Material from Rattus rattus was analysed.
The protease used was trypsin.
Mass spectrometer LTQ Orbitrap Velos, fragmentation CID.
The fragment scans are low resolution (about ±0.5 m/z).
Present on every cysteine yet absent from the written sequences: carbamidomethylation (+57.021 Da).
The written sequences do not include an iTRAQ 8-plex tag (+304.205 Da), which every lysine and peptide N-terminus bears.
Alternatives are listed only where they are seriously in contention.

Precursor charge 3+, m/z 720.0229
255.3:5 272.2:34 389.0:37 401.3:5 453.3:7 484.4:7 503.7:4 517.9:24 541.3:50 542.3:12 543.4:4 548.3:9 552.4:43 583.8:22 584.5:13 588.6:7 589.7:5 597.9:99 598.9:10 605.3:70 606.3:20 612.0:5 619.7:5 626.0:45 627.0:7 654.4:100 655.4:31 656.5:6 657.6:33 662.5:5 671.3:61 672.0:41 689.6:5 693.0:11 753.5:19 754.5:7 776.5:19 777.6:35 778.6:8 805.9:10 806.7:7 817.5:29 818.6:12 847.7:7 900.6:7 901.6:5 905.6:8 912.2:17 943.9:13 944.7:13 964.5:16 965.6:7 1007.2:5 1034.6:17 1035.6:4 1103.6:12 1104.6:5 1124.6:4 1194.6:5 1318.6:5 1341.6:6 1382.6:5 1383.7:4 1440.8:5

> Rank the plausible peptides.
  RISDEECFVLGM[Oxidation]EPR, firm

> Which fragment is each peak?
y2 +PR (272.2), y3 +E (401.3), y4 +M[Oxidation] (548.3), y5 +G (605.3), y7 +VL (817.5), y8 +F (964.5), y9 +C (1124.6), y11 +EE (1382.6), b4 (776.5), b4²⁺ (389.0), b5 +E (905.6), b5²⁺ (453.3), b6 +E (1034.6), b6²⁺ (517.9), b7 +C (1194.6), b7²⁺ (597.9), b8 +F (1341.6), b8²⁺ (671.3), b9 +V (1440.8), b10²⁺ +L (777.6), b11²⁺ +G (805.9), b13²⁺ +M[Oxidation]E (943.9), y2-NH3 (255.3), b8-H2O²⁺ (662.5), y5 isotope (606.3), y7 isotope (818.6), y8 isotope (965.6), b6 isotope (1035.6), y11 isotope (1383.7)

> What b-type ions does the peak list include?
b4, b5, b6, b7, b8, b9, b10, b11 and b13.

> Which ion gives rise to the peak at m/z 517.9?
Identity of m/z 517.9: b6²⁺ - the first 6 residues (RISDEE), charge 2+.

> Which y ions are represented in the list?
y2, y3, y4, y5, y7, y8, y9 and y11.